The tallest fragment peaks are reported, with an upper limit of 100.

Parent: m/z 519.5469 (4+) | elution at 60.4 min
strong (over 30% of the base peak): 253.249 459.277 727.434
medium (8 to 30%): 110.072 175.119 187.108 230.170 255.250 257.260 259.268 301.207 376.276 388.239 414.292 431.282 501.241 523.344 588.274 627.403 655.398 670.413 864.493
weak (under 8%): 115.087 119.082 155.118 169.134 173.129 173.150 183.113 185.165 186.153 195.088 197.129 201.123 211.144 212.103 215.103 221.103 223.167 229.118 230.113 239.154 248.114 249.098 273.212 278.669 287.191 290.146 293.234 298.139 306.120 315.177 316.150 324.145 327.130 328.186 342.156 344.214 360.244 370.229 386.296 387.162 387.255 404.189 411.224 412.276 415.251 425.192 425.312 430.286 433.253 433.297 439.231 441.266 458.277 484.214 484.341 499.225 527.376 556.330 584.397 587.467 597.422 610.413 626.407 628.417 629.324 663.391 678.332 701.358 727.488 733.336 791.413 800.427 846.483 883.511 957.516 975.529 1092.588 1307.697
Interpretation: [TMT6plex]-GTAPVIDVTQHGFFK[TMT6plex]
Confidence: firm
PTMs: a TMT 6/10/11-plex tag on the N-terminus and a TMT 6/10/11-plex tag on K15
Formula: C91[13C]8H153N21[15N]2O25
Theoretical neutral mass: 2074.1617 Da
Mass error: -1.5 ppm
Intensity explained: 62%
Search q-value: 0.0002
Organism: Pisum sativum
Neutral mass: 2074.158 Da
Order taken from the database: V8-Q10
Annotated peaks: 459.277 b3, 727.434 y4, 655.398 b5, 864.493 y5, 388.239 b2, 230.170 intact tag, 523.344 y2, 431.282 a3, 110.072 Imm-H, 627.403 a5, 376.276 y1, 670.413 y3, 187.108 internal-DV-CO, 556.330 b4, 360.244 a2, 195.088 internal-HG, 201.123 internal-VT, 215.103 internal-DV, 229.118 internal-ID, 975.529 y6-NH3, 287.191 b1, 169.134 internal-PV-CO, 173.129 internal-VT-CO, 212.103 internal-TQ-H2O, 441.266 b3-H2O, 197.129 internal-PV, 1307.697 y9, 370.229 b2-H2O, 298.139 internal-DVT-H2O, 183.113 internal-VT-H2O, 328.186 internal-VID, 230.113 internal-TQ, 342.156 internal-HGF, 316.150 internal-DVT, 883.511 b7

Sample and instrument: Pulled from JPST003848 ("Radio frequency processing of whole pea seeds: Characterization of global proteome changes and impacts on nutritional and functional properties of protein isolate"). Species sampled: Lathyrus oleraceus subsp. oleraceus. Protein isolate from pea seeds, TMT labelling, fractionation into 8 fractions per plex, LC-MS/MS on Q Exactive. Sample details: material: seed protein isolate. The enzyme used for digestion was trypsin. The mass spectrometer was Q Exactive.